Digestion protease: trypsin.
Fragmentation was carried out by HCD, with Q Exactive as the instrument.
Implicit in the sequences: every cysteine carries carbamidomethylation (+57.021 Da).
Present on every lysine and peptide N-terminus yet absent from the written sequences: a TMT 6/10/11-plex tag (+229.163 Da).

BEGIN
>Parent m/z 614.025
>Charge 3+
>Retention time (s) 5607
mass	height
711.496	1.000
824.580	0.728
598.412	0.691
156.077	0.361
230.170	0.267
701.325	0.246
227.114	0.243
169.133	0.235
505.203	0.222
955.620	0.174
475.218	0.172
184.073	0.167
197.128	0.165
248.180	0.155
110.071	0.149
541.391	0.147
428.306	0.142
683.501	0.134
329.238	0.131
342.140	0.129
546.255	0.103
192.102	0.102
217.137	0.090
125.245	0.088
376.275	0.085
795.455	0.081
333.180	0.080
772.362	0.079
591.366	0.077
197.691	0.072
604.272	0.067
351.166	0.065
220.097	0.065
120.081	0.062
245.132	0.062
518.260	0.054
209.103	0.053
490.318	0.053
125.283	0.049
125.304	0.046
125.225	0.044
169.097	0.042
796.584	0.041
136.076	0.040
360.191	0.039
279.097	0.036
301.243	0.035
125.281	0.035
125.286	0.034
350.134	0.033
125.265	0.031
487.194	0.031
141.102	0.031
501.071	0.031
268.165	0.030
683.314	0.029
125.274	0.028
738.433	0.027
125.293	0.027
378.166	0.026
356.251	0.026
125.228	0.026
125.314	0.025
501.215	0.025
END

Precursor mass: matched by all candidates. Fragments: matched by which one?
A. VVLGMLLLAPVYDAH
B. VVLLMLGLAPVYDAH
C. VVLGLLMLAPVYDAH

C, sequence VVLGLLMLAPVYDAH.

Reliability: very strong
Marked peaks: imm(H) = 110.07, imm(Y) = 136.08, int AP-CO = 141.10, y1 = 156.08, int AP = 169.10, int PV-CO = 169.13, int PV = 197.13, y2-H2O = 209.10, int LM-CO = 217.14, y2 = 227.11, intact tag = 230.17, int LM = 245.13, int APV = 268.17, int YD = 279.10, a1 = 301.24, b1 = 329.24, y3 = 342.14, int YDA = 350.13, y6++ = 351.17, int PVY = 360.19, int VYD = 378.17, b2 = 428.31, int PVYD = 475.22, y4-H2O = 487.19, y4 = 505.20, b3 = 541.39, int PVYDA = 546.26, b4 = 598.41, y5 = 604.27, y6-H2O = 683.31, a5 = 683.50, y6 = 701.33, b5 = 711.50, y7 = 772.36, a6 = 796.58, b6 = 824.58, b7 = 955.62